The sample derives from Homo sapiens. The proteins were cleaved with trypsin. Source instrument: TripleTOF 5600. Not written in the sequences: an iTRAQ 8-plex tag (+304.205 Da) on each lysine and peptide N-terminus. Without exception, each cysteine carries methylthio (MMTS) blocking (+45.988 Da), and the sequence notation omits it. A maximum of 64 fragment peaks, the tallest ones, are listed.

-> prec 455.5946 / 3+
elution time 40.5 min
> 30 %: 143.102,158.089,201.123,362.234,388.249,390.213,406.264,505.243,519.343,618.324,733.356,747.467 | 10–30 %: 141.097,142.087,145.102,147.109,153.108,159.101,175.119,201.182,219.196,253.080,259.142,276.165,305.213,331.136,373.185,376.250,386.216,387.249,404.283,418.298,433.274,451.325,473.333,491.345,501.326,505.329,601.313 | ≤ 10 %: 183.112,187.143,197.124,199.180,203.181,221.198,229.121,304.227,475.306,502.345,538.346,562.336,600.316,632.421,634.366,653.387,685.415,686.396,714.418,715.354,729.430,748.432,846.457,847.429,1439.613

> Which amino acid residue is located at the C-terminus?
Arginine (R)

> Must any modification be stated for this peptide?
No.

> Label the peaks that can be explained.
{"y1+": 175.119, "y2+": 276.165, "y3+": 390.213, "y4+": 505.243, "y5+": 618.324, "y6+": 733.356, "b1+": 406.264, "b2+": 519.343, "b3+": 632.421, "b4+": 747.467, "y1-NH3+": 158.089, "y2-NH3+": 259.142, "y3-NH3+": 373.185, "y5-H2O+": 600.316, "y6-H2O+": 715.354, "b2-H2O+": 501.326, "b4-H2O+": 729.430, "a2+": 491.345, "LD-CO internal": 201.123, "LD internal": 229.121, "cleaved tag": 305.213}

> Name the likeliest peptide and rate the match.
TLLDIDNTR
Confidence: 99%

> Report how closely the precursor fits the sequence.
Since the calculated m/z is 455.5944, the error works out to +0.4 ppm.

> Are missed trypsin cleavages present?
No site was missed.